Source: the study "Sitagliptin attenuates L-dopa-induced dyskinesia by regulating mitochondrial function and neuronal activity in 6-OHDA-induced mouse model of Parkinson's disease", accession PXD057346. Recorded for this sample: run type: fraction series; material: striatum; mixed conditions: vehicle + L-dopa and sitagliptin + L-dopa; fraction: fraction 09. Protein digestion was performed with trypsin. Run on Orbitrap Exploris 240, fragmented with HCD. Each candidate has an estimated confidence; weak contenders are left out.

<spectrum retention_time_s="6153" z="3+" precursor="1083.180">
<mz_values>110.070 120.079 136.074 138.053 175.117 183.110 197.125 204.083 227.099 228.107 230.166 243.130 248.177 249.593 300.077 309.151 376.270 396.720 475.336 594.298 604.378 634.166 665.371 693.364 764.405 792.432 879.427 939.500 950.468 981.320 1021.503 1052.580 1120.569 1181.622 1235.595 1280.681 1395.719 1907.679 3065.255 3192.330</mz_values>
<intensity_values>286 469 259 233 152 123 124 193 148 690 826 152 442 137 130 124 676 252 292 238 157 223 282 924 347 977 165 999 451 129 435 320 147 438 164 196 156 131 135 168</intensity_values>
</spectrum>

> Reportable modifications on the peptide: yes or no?
Yes. Mods: a TMT 6/10/11-plex tag on the N-terminus, carbamidomethylation on C14, carbamidomethylation on C21 and a TMT 6/10/11-plex tag on K24.

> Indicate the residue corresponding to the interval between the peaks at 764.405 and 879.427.
Gap of 115.022 observed, consistent with residue mass 115.027 for aspartate (D).

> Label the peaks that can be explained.
m/z 939.500: b6
m/z 792.432: b5
m/z 693.364: b4
m/z 230.166: cleaved tag
m/z 376.270: y1
m/z 120.079: F immonium
m/z 950.468: y6
m/z 1181.622: b8
m/z 1021.503: y7
m/z 764.405: y4
m/z 1052.580: b7
m/z 475.336: y2
m/z 665.371: a4
m/z 136.074: Y immonium
m/z 594.298: b3
m/z 1280.681: b9
m/z 879.427: y5
m/z 1235.595: y9
m/z 604.378: y3
m/z 1395.719: b10
m/z 243.130: internal LE
m/z 1120.569: y8

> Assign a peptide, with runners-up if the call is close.
(tmt)-YSNVVFLEVDVDDC(cam)QDVAADC(cam)EVK(tmt) (0.99)